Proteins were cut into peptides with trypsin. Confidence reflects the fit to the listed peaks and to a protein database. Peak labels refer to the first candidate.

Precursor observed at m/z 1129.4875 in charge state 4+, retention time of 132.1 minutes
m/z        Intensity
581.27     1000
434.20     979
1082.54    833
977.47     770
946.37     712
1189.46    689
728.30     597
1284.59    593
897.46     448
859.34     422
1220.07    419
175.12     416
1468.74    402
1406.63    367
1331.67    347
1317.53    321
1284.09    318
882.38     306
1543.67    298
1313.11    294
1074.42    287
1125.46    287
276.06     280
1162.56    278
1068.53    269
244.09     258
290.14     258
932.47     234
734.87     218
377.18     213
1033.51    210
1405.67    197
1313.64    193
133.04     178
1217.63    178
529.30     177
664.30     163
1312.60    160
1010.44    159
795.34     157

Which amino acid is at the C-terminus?
R, arginine.

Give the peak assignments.
| m/z | ion |
|---|---|
| 175.12 | y1 |
| 290.14 | y2 |
| 377.18 | y3 |
| 434.20 | y4 |
| 581.27 | y5 |
| 728.30 | y6 |
| 859.34 | y7 |
| 946.37 | y8 |
| 1074.42 | y9 |
| 1189.46 | y10 |
| 1317.53 | y11 |
| 1033.51 | b9 |
| 1217.63 | b11 |
| 1331.67 | b12 |
| 1468.74 | b13 |
| 734.87 | b13++ |
| 897.46 | b16++ |
| 977.47 | b17++ |
| 1082.54 | b19++ |
| 1162.56 | b20++ |
| 1220.07 | b21++ |
| 1284.09 | b22++ |
| 1312.60 | b23++ |
| 664.30 | y6-CH4SO |
| 795.34 | y7-CH4SO |
| 882.38 | y8-CH4SO |
| 1010.44 | y9-CH4SO |
| 1125.46 | y10-CH4SO |
| 244.09 | internal DQ |
| 276.06 | internal DC(+57.02) |
| 133.04 | Imm-C(cam) |
| 1284.59 | b22++ isotope |
| 1313.11 | b23++ isotope |

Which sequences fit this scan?
AREGVMEFLLANHPLDC(+57.02)PIC(+57.02)DQGGEC(+57.02)DLQDQSMM(+15.99)FGSDR
Conf.: 95%
Other contenders: none close